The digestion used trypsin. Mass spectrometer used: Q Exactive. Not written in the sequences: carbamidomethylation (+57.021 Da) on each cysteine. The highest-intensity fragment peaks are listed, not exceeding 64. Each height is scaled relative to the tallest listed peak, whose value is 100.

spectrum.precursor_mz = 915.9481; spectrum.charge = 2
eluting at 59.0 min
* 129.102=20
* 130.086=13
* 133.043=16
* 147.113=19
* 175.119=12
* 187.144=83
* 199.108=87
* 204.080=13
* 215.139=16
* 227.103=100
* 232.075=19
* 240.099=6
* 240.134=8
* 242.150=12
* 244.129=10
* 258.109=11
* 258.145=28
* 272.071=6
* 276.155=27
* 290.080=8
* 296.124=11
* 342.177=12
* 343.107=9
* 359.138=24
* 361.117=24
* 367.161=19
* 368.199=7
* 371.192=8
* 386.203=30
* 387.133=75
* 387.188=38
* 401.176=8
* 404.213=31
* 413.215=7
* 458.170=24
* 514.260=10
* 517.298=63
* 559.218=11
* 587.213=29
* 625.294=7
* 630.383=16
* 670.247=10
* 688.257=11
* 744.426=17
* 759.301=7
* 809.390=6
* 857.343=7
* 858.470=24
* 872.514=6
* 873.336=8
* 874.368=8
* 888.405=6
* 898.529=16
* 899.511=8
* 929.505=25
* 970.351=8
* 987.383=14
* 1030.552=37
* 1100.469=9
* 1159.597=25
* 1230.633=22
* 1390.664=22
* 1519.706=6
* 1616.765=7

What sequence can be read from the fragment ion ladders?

Precursor (2+) at m/z 915.9481: neutral mass 1829.882 Da.

Reading the y ions from the C-terminus, with water plus a proton (19.018) as the start:
y1 147.113: +128.095 = K
y2 276.155: +129.042 = E
y3 404.213: +128.058 = Q
y4 517.298: +113.085 = L/I
y5 630.383: +113.085 = L/I
y6 744.426: +114.043 = N
y7 858.470: +114.044 = N
y8 929.505: +71.035 = A
y9 1030.552: +101.047 = T
y10 1159.597: +129.045 = E
y11 1230.633: +71.036 = A
y12 1390.664: +160.031 = C(+57.02)
y13 1519.706: +129.042 = E
y14 1616.765: +97.059 = P
Whole peptide (MH+) minus the last y ion: 214.12 = a gap that may be L/I + T (this step gives no order)

That gives <214.12>PECAETANNLLQEK; these steps do not settle the rest. L stands for leucine or isoleucine, which have the same mass.

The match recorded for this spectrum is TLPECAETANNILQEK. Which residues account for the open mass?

214.12 Da is TL, whose residues add up to 214.132.
Calculated mass 1829.883 Da; observed 1829.882 Da.

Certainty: 99%
Ions assigned: y1 at 147.113, y2 at 276.155, y3 at 404.213, y4 at 517.298, y5 at 630.383, y6 at 744.426, y7 at 858.470, y8 at 929.505, y9 at 1030.552, y10 at 1159.597, y11 at 1230.633, y12 at 1390.664, y13 at 1519.706, y14 at 1616.765, b2 at 215.139, y1-H2O at 129.102, y1-NH3 at 130.086, y2-H2O at 258.145, y3-H2O at 386.203, y3-NH3 at 387.188, a2 at 187.144, internal PE-CO at 199.108, internal CA-CO at 204.080, internal PE at 227.103, internal CA at 232.075, internal QE-H2O at 240.099, internal LQ at 242.150, internal QE at 258.109, internal EC-H2O at 272.071, internal EC at 290.080, internal NNI at 342.177, internal ECA-H2O at 343.107, internal ECA at 361.117, internal LQE at 371.192, internal PEC at 387.133, internal TANN at 401.176, internal ANNI at 413.215, internal PECA at 458.170, internal PECAE at 587.213, internal PECAET at 688.257, imm C(cam) at 133.043